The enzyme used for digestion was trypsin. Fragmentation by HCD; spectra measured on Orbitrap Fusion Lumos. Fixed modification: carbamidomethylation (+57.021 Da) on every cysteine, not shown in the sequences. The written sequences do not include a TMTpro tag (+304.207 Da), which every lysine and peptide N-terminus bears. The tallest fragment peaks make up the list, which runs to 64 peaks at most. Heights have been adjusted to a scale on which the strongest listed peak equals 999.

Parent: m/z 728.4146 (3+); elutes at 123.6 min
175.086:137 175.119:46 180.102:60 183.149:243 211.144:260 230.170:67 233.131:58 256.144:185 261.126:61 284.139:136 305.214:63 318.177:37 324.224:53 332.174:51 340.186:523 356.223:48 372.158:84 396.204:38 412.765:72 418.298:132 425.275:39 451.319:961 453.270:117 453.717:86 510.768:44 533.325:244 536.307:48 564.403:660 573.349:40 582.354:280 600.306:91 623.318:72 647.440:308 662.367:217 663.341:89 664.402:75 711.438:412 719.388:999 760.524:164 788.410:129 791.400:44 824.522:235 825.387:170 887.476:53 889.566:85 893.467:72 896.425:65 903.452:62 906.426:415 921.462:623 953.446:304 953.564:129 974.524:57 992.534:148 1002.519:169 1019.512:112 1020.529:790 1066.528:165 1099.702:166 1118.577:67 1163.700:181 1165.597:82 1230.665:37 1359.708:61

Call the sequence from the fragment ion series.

Precursor at m/z 728.4146 and 3+, hence neutral mass 2182.222 Da.

The y ions, taken from the C-terminus, build up from water plus a proton (19.018):
y1 451.319: +432.301 = K(+304.21)
y2 564.403: +113.084 = L/I
y3 711.438: +147.035 = M(+15.99)
y4 824.522: +113.084 = L/I
y5 953.564: +129.042 = E
y7 1163.700: +210.136 = a gap consistent with L/I + P
Remainder from the last y ion to MH+: 1019.53 = a gap (residues unknown)

Here is the b series, read from the N-terminus and starting from a proton (1.007):
b1 418.298: +417.291 = L/I with the terminal +304.21
b2 533.325: +115.027 = D
b3 662.367: +129.042 = E
b4 719.388: +57.021 = G
b ion 921.462: +202.074 = a gap consistent with A + M, or D + S
b ion 1020.529: +99.067 = V
b ion 1230.665: +210.136 = a gap consistent with L/I + P
b ion 1359.708: +129.043 = E

That gives LDEG(202.074 Da)V(210.136 Da)ELM(ox)LK; these steps do not settle the rest. Read L as L or I.

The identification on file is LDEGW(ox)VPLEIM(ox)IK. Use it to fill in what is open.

202.074 Da is W(ox), whose residues add up to 202.074.
210.136 Da is PL, whose residues add up to 210.137.
Total: 2182.220 Da calculated, 2182.222 Da from the precursor.

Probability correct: 0.90
Peak annotations: {"183.149": "internal PL-CO", "211.144": "internal PL", "233.131": "internal IM(ox)-CO", "261.126": "internal IM(ox)", "305.214": "cleaved tag", "324.224": "y3-CH4SO(2+)", "340.186": "internal PLE", "356.223": "y3(2+)", "412.765": "y4(2+)", "418.298": "b1", "451.319": "y1", "453.270": "internal PLEI", "533.325": "b2", "564.403": "y2", "573.349": "y7-H2O(2+)", "582.354": "y7(2+)", "600.306": "internal PLEIM(ox)", "647.440": "y3-CH4SO", "662.367": "b3", "711.438": "y3", "719.388": "b4", "760.524": "y4-CH4SO", "824.522": "y4", "889.566": "y5-CH4SO", "893.467": "a5", "903.452": "b5-H2O", "921.462": "b5", "953.564": "y5", "992.534": "a6", "1002.519": "b6-H2O", "1020.529": "b6", "1099.702": "y7-CH4SO", "1163.700": "y7", "1230.665": "b8", "1359.708": "b9"}